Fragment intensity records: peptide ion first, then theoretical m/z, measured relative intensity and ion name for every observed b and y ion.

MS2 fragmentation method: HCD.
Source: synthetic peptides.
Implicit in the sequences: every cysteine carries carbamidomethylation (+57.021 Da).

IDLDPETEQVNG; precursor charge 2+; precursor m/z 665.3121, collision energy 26
190.082	999	y2
229.118	669	b2
289.151	200	y3
342.202	110	b3
417.209	160	y4
457.229	749	b4
546.252	50	y5
554.282	70	b5
647.299	120	y6
683.325	340	b6
784.372	250	b7
873.395	599	y8
913.415	400	b8
1041.474	929	b9
1140.542	579	b10

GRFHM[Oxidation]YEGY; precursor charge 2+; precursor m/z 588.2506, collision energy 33
182.081	400	y1
214.130	100	b2
239.103	270	y2
249.632	270	b4++
323.150	999	b5++
361.198	60	b3
368.145	30	y3
404.682	420	b6++
469.203	460	b7++
497.714	260	b8++
498.257	909	b4
531.209	10	y4
645.293	340	b5
678.244	10	y5
808.356	90	b6
937.398	90	b7
994.420	70	b8

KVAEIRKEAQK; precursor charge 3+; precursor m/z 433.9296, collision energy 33
147.113	274	y1
228.171	44	b2
275.171	55	y2
346.208	44	y3
428.250	417	b4
436.769	351	y7++
501.291	66	y8++
513.309	88	b9++
536.809	977	y9++
577.338	121	b10++
586.343	999	y10++
697.436	44	b6

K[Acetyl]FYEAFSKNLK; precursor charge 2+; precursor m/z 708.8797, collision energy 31
147.113	120	y1
260.197	50	y2
318.181	559	b2
374.240	140	y3
481.245	260	b3
502.335	90	y4
550.293	120	y9++
579.285	40	b9++
589.367	220	y5
610.287	80	b4
623.827	60	y10++
681.324	60	b5
736.435	260	y6
807.472	400	y7
828.393	10	b6
936.515	380	y8
1043.520	20	b8
1099.578	999	y9
1157.563	60	b9
1246.647	260	y10
1270.647	50	b10

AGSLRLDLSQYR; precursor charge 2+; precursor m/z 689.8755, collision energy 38
129.066	130	b2
175.119	779	y1
216.098	450	b3
329.182	100	b4
338.182	160	y2
466.241	70	y3
485.283	190	b5
525.788	70	y8++
553.273	170	y4
625.846	100	y10++
666.357	999	y5
713.394	919	b7
781.384	529	y6
826.478	170	b8
894.468	639	y7
913.510	240	b9
1041.569	290	b10

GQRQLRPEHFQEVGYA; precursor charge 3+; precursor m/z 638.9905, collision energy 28
253.118	190	y2
310.140	60	y3
409.208	20	y4
483.267	20	b8++
551.797	80	b9++
625.331	80	b10++
689.360	110	b11++
753.882	420	b12++
803.416	280	b13++
831.927	999	b14++
913.458	60	b15++

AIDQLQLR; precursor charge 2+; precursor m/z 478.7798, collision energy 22
175.119	60	y1
185.128	350	b2
288.203	80	y2
300.155	80	b3
386.719	100	y6++
416.262	160	y3
428.214	60	b4
443.261	70	y7++
529.346	170	y4
541.298	40	b5
657.404	140	y5
669.357	20	b6
772.431	999	y6
782.441	20	b7

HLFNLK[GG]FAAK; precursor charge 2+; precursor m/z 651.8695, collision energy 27
147.113	170	y1
218.150	120	y2
251.150	689	b2
289.187	70	y3
398.219	70	b3
436.255	100	y4
512.262	30	b4
543.298	20	b8++
578.817	50	b9++
583.340	50	y9++
625.346	100	b5
678.393	90	y5
791.477	60	y6
867.484	100	b6
905.520	180	y7
1014.552	60	b7
1052.589	999	y8
1085.589	120	b8
1156.626	120	b9
1165.673	280	y9

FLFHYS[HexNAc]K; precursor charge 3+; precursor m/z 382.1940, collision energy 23
147.113	220	y1
261.160	999	b2
442.711	60	y5++
499.253	20	y6++
545.287	100	b4
708.350	90	b5